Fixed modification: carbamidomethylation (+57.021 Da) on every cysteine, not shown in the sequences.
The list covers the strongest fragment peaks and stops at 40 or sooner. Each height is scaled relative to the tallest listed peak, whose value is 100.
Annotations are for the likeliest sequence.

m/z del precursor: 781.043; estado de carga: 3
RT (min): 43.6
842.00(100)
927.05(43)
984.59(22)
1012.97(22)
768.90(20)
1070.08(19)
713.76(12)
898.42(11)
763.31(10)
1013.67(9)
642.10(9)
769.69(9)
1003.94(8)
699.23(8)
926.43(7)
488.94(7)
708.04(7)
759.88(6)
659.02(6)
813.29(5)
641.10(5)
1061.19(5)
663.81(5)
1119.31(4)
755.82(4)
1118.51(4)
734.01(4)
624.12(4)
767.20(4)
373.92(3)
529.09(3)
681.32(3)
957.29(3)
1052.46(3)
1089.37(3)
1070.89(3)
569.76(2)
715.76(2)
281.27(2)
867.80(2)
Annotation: y9^2 at 569.76 | y11^2 +GM at 663.81 | y13^2 +IA at 755.82 | y15^2 +GD at 842.00 | y16^2 +I at 898.42 | y17^2 +G at 927.05 | y18^2 +D at 984.59 | y19^2 +G at 1012.97 | y20^2 +N at 1070.08 | y20^3 at 713.76 | y6-NH3 at 763.31 | b6-NH3 at 529.09 | b7-NH3 at 642.10 | b10-H2O at 926.43
Interpretation: DSNGDGIGDIAGMTEKLDYLEK (0.99)
Elemental formula: C98H157N25O39S; Calculated monoisotopic mass: 2340.0791 Da; Share of listed intensity explained: 66%; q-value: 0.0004; Protein match: Glucan 1,6-alpha-glucosidase (C8U37_104102, A0A2T5INQ3); Order taken from the database: D1-S2, G8-D9, I10-A11, G12-M13, T14-K22

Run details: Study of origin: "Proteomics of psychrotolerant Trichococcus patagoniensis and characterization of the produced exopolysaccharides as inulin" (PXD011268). Sample organism: Trichococcus patagoniensis. Sample details: strain: DSM 18806T; material: cells; treatment: growth at 0 °C; extract: French press lysate, in-gel tryptic digest; fraction: gel slice b. The proteins were cleaved with trypsin. The peptide ions were fragmented by CID; the mass spectrometer was LTQ Orbitrap. The fragment scans are low resolution (about ±0.5 m/z).